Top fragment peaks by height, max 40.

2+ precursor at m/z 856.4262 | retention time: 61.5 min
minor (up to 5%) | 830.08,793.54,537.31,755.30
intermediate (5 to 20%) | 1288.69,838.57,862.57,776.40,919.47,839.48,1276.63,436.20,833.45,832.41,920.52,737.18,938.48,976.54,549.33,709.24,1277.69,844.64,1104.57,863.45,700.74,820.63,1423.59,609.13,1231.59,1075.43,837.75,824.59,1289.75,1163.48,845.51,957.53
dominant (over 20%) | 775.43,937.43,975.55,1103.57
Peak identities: 436.20 is y3 +FNR, 549.33 is y4 +I, 775.43 is y6 +PE, 862.57 is y7 +S, 975.55 is y8 +L, 1103.57 is y9 +Q, 1231.59 is y10 +Q, 1288.69 is y11 +G, 609.13 is b5, 737.18 is b6 +Q, 937.43 is b8 +LS, 1163.48 is b10 +PE, 1276.63 is b11 +I, 1423.59 is b12 +F, 957.53 is y8-H2O, 832.41 is b7-H2O, 833.45 is b7-NH3, 919.47 is b8-H2O, 709.24 is y12 2+ or a6, 776.40 is y6 M+1, 863.45 is y7 M+1, 920.52 is b8-H2O M+1, 938.48 is b8 M+1, 976.54 is y8 M+1, 1104.57 is y9 M+1, 1277.69 is b11 M+1, 1289.75 is y11 M+1
First choice: FFEGQQLSPEIFNR [confident]
Modified residues: none

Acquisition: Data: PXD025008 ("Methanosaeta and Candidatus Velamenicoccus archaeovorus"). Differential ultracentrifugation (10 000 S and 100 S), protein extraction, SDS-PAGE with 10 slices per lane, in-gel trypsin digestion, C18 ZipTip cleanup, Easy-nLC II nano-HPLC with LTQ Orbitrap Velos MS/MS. Recorded for this sample: run type: fraction series; organism: Methanosaeta and Candidatus Velamenicoccus archaeovorus (enrichment culture); material: cells; medium: methanogenic medium with limonene as carbon source; extract: 10 000 S pellet (10kS cells); fraction: gel slice 01. The sample was digested using trypsin. Data were collected with CID fragmentation on LTQ Orbitrap Velos. Fragment tolerance: 0.5 m/z.